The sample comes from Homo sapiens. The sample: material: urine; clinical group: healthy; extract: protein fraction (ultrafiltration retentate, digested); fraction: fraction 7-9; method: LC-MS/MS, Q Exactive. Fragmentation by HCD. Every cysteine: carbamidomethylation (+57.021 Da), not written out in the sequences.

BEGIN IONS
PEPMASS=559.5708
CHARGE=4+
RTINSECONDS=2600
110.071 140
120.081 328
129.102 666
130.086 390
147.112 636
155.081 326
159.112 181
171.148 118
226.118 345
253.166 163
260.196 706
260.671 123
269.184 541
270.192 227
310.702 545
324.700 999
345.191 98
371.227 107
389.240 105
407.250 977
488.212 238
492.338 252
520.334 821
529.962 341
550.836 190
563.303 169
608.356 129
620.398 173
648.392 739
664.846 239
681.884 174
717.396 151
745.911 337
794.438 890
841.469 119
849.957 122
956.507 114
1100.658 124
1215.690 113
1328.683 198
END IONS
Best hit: IRHIQPGAFDTLDRLLELK [99%]
Formula: C101H167N29O28 | Calculated mass: 2234.2535 Da | Intensity explained: 82% | Observed mass: 2234.254 Da | Residues the ladder does not order: I1-R2, T11-L16
Annotation:
147.112: y1
260.196: y2
389.240: y3
1100.658: y9
550.836: y9++
1215.690: y10
681.884: y11++
717.396: y12++
745.911: y13++
794.438: y14++
529.962: y14+++
270.192: b2
407.250: b3
520.334: b4
260.671: b4++
648.392: b5
324.700: b5++
129.102: y1-H2O
130.086: y1-NH3
371.227: y3-H2O
849.957: y15-NH3++
253.166: b2-NH3
492.338: a4
620.398: a5
155.081: internal-PG
226.118: internal-QP
488.212: internal-PGAFD
110.071: H immonium
120.081: F immonium